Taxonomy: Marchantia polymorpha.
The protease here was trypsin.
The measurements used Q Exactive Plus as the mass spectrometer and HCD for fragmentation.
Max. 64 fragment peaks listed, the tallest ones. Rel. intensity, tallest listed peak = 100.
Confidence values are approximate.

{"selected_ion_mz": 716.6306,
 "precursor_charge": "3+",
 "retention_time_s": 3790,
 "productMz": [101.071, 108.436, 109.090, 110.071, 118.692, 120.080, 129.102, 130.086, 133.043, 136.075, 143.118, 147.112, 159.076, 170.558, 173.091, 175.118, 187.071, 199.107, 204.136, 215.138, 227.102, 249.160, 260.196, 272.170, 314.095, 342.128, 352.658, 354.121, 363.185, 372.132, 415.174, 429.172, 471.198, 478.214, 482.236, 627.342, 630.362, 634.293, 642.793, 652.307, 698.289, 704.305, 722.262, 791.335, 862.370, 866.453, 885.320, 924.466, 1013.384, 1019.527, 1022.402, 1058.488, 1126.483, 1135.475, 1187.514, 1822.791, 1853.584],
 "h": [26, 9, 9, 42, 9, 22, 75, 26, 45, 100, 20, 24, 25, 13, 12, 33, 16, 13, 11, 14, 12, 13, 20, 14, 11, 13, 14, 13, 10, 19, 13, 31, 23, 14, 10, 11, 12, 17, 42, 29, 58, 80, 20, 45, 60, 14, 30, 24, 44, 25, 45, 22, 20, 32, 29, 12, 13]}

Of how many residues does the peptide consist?
The peptide has 17 residues.

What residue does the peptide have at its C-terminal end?
Lysine [K].

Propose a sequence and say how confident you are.
#1 NYHC[Carbamidomethyl]FYQLC[Carbamidomethyl]ASPEDSEK [0.99]

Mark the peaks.
y1+ 147.112, y3+ 363.185, y4+ 478.214, y6+ 704.305, y6++ 352.658, y7+ 791.335, y8+ 862.370, y9+ 1022.402, y10+ 1135.475, b3+ 415.174, b5+ 722.262, b6+ 885.320, b7+ 1013.384, b8+ 1126.483, y1-H2O+ 129.102, y1-NH3+ 130.086, y3-H2O++ 173.091, int(AS) 159.076, int(PE-CO) 199.107, int(PE) 227.102, int(PED) 342.128, Q immonium 101.071, H immonium 110.071, F immonium 120.080, C(cam) immonium 133.043, Y immonium 136.075

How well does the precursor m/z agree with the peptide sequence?
Theoretical m/z = 716.6314, thus error = -1.1 ppm.